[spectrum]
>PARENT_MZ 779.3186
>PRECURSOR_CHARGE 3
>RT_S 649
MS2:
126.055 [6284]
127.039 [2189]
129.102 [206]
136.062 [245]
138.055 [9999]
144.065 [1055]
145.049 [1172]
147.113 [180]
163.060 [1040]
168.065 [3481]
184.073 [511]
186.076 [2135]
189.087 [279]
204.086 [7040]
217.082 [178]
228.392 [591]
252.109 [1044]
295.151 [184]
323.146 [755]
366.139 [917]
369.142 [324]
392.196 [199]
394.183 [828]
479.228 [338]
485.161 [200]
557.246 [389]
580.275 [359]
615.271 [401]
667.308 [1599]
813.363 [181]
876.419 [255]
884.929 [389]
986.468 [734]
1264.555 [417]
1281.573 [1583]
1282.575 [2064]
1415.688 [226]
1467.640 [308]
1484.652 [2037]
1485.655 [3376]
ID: DTNGN[Glycan:HexNAc2Hex4]ISTSNMK
P(correct): 0.90
Modified residues: an N-glycan of composition HexNAc2Hex4 on N5
Matched intensity: 68%
Bond coverage: 6 of 11
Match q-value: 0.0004
Precursor neutral mass: 2334.934 Da
Order not shown by the fragments: D1-T2, N3-I6, N10-M11
Peak assignments: HexNAc fragment 138.055 | HexNAc 204.086 | HexNAc-2H2O 168.065 | Y1+ isotope 1485.655 | HexNAc-H2O 186.076 | Y0+ isotope 1282.575 | Y1+ 1484.652 | y6+ 667.308 | Y0+ 1281.573 | HexNAc fragment 144.065 | HexHexNAc 366.139 | b6+ 615.271 | y5+ 580.275 | y4+ 479.228 | a2+ 189.087 | y8-H2O+ 876.419 | y1-H2O+ 129.102 | b5-NH3+ 485.161 | y3+ 392.196 | y1+ 147.113 | b2+ 217.082

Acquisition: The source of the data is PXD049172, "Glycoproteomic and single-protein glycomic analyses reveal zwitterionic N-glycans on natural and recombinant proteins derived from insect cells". Organisms in this study: Spodoptera frugiperda and Trichoplusia ni. Sample details: strain: Sf9; material: whole cell lysate; medium: IPL-41 medium without additives; time: 4 days; extract: tryptic glycopeptides, IP-HILIC enriched; fraction: IP-HILIC fraction 37. Enzymatic digestion was performed using trypsin. MS used: Orbitrap Exploris 480.